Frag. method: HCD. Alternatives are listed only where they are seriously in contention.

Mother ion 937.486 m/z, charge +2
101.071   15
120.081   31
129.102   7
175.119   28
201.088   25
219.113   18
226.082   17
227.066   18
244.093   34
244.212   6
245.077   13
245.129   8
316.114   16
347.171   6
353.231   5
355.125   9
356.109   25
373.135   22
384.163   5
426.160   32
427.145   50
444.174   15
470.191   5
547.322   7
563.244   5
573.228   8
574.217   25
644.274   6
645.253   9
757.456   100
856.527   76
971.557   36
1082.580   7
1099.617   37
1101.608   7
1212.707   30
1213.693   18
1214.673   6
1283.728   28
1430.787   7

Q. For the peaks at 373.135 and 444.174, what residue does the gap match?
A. With a residue mass of 71.037, alanine (A) matches the gap of 71.039.

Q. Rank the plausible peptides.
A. QDEAFALQDVPLSSVVR (99%)

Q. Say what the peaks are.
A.
a1 101.071
imm. F 120.081
y1 175.119
EA internal 201.088
AF internal 219.113
b2-18 226.082
b2-17 227.066
b2 244.093
DE internal 245.077
DEA internal 316.114
b3-18 355.125
b3-17 356.109
b3 373.135
b4-18 426.160
b4-17 427.145
b4 444.174
y5 547.322
b5-18 573.228
b5-17 574.217
b6-18 644.274
b6-17 645.253
y7 757.456
y8 856.527
y9 971.557
y10-17 1082.580
y10 1099.617
y11 1212.707
y12 1283.728
y13 1430.787

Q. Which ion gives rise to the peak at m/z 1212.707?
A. Peak at m/z 1212.707, assigned y11: the last 11 residues (LQDVPLSSVVR), charge 1+.

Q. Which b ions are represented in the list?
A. b2, b3 and b4.